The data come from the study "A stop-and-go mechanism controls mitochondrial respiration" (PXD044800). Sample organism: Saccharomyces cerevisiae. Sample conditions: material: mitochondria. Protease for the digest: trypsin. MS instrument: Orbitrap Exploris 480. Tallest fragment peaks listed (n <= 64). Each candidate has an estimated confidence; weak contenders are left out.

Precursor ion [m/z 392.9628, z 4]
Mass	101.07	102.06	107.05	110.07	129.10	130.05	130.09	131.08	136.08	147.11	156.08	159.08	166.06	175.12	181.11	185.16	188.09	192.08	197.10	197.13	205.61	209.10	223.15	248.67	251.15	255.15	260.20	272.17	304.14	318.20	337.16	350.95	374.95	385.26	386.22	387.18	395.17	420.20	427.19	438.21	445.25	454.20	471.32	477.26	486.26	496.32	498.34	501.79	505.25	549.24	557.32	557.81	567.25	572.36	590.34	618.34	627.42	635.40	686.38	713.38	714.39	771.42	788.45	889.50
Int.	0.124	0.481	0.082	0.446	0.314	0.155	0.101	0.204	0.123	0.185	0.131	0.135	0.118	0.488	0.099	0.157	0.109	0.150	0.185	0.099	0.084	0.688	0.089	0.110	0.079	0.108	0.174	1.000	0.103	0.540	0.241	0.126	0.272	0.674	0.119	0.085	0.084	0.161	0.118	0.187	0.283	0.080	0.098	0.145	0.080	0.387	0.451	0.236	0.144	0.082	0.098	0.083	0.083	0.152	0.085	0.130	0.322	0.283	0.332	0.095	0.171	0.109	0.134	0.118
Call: AHQTELTH(+15.99)HLLPR (good, 90%)
Modifications: oxidation on H8
Precursor error: +0.1 ppm
Explained intensity: 58%
Backbone bonds with an ion: 11 of 12
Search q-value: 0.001
Protein match: Cytochrome b-c1 complex subunit 7, mitochondrial (QCR7, P00128)
Protein positions: 78-90
Measured neutral mass: 1567.822 Da
Residues the ladder does not order: A1-H2
Ions assigned: 101.07: Q immonium, 102.06: E immonium, 110.07: H immonium, 175.12: y1, 181.11: a2, 209.10: b2, 223.15: internal-HL-28, 251.15: internal-HL, 255.15: y2-17, 272.17: y2, 318.20: y5^2+, 337.16: b3, 385.26: y3, 386.22: y6-17^2+, 420.20: b4-18, 438.21: b4, 445.25: y7^2+, 498.34: y4, 501.79: y8^2+, 505.25: internal-LTH(+15.99)H, 549.24: b5-18, 557.32: y9-18^2+, 567.25: b5, 635.40: y5, 771.42: y6-17, 788.45: y6, 889.50: y7